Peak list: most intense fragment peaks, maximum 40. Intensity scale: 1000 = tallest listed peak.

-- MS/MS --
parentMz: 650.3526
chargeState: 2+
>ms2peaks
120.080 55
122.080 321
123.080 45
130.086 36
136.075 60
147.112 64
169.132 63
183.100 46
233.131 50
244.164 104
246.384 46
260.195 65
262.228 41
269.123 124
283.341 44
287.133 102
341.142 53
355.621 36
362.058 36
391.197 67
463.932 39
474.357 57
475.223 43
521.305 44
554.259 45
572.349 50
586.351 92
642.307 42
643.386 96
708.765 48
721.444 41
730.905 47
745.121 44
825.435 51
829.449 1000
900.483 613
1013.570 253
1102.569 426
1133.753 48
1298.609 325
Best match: GTQLAGEAIANVR (prob. 90%)
PTMs: none; Formula: C54H94N18O19; Calculated mass: 1298.6943 Da; Precursor mass error: -2.8 ppm; Intensity explained: 46%; Residues whose order the peaks leave open: G1-Q3, G6-E7, I9-R13
Annotation: 269.123 is b(3)-H2O; 287.133 is b(3); 572.349 is y(5); 643.386 is y(6); 829.449 is y(8); 900.483 is y(9); 1013.570 is y(10)

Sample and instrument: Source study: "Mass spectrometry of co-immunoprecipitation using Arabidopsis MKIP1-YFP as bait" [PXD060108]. The sample is from Arabidopsis thaliana. Soluble leaf proteins immunoprecipitated with anti-YFP µMACS beads; TCA precipitation, microwave trypsin digestion, optional Phoenix cleanup; nanoAcquity C18 90-min gradient, Q Exactive DDA top12 HCD; MaxQuant. Experimental condition: strain: Col-0; extract: anti-YFP co-immunoprecipitate. enzyme=trypsin. Acquisition instrument: Q Exactive. Multiply charged fragments may be listed at their singly charged m/z, since the data were charge-deconvoluted.